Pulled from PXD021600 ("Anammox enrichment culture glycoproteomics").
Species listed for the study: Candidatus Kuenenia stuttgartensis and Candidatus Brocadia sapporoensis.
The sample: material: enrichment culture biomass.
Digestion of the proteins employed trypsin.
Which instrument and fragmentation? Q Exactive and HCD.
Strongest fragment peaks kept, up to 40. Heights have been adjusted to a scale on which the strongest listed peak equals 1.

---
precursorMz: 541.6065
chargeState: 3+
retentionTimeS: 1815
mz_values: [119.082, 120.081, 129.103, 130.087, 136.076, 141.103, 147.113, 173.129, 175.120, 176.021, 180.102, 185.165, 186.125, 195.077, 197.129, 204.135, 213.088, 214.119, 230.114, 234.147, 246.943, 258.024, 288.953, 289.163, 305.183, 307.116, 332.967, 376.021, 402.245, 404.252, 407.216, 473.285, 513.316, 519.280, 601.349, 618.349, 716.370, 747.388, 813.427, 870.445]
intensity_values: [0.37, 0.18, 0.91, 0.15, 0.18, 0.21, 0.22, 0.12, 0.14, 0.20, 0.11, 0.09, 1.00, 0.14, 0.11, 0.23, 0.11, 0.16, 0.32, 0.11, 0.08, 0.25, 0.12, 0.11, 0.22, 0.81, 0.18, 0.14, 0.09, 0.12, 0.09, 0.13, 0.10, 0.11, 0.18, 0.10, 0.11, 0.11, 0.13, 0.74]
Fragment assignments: {"y1": 147.11, "y2": 204.14, "y3": 305.18, "y4": 404.25, "y5": 519.28, "y6": 618.35, "y7": 747.39, "b2": 230.11, "y1-18": 129.10, "y1-17": 130.09, "y2-18": 186.13, "b2-17": 213.09}
Proposed peptides:
1) TQIM(ox)EEKEVDVTGK	near certain, 99%
Taxon: Kuenenia stuttgartiensis | Measured neutral mass: 1621.798 Da | Order not fixed by the main ion series: T1-Q2, I3-K7